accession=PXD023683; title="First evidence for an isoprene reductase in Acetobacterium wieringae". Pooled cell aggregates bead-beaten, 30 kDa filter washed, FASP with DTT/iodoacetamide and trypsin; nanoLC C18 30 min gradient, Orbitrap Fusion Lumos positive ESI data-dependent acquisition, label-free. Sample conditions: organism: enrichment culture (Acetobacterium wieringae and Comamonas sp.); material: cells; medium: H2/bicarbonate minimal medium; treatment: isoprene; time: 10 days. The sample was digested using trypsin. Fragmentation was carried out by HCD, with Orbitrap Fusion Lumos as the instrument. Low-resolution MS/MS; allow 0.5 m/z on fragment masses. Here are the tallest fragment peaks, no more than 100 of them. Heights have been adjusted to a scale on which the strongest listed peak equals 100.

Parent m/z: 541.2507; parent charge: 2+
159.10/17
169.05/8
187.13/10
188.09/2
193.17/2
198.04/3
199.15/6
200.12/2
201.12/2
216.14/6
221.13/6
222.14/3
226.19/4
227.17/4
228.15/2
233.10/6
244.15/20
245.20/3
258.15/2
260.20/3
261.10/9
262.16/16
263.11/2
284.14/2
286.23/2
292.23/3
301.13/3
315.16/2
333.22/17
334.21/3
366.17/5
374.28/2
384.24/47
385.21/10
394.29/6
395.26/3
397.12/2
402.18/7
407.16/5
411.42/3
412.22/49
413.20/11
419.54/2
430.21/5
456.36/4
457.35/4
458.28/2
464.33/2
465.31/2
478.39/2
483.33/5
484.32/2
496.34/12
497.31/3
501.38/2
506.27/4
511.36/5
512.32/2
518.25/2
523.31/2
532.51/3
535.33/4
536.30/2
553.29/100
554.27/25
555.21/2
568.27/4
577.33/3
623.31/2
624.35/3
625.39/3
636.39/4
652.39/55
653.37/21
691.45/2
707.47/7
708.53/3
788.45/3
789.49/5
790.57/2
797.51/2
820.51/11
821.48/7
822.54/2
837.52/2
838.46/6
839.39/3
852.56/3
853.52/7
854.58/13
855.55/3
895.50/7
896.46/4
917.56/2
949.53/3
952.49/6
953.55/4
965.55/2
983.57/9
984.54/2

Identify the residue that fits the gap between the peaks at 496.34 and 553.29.
The gap comes to 56.95. The residue that fits is glycine (G), residue mass 57.02.

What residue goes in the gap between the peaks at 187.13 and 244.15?
The gap equals 57.02 and corresponds to glycine (G), which has a residue mass of 57.02.

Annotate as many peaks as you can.
b2-H2O: 169.05
b2: 187.13
a3: 216.14
b3-H2O: 226.19
b3: 244.15
y2: 262.16
y3: 333.22
a4: 402.18
b4-H2O: 412.22
b4-H2O M+1: 413.20
b4: 430.21
y4: 496.34
y4 M+1: 497.31
b5-H2O: 511.36
b5-H2O M+1: 512.32
y5-H2O: 535.33
y5: 553.29
y5 M+1: 554.27
b6-H2O: 568.27
y6: 652.39
y6 M+1: 653.37
b8: 820.51
y7: 838.46
y7 M+1: 839.39
y8: 895.50
y8 M+1: 896.46
y9: 952.49
y9 M+1: 953.55

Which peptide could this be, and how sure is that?
EGGWVGYADK
Probability: 99%
Competing matches: n/a